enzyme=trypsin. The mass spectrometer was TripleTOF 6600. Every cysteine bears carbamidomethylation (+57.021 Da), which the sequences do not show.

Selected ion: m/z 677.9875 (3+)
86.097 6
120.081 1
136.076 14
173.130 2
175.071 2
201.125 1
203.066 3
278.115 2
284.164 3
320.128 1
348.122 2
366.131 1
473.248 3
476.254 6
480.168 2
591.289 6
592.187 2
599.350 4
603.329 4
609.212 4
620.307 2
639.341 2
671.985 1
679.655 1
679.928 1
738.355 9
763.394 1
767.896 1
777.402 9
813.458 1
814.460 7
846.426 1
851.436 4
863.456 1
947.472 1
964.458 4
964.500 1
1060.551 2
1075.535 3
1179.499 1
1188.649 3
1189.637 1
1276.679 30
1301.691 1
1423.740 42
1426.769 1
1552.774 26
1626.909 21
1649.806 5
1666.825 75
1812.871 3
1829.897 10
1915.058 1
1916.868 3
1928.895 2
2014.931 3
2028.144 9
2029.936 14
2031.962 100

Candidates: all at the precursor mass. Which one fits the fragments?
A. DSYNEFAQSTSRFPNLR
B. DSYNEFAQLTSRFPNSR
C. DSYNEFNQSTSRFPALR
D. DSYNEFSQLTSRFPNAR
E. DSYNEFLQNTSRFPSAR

B

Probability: 99%
Ion assignments:
86.10  imm. L/I
120.08  imm. F
136.08  imm. Y
175.07  a2
203.07  b2
278.12  int. YN
348.12  b3-H2O
366.13  b3
473.25  y4
480.17  b4
592.19  b5-NH3
603.33  y10++
609.21  b5
620.31  y5
671.99  parent-H2O+++
767.90  y13-H2O++
846.43  y7-NH3
863.46  y7
947.47  y8-NH3
964.50  y8
1060.55  y9-NH3
1276.68  y11
1423.74  y12
1552.77  y13
1649.81  y14-NH3
1666.83  y14
1812.87  y15-NH3
1829.90  y15
2031.96  parent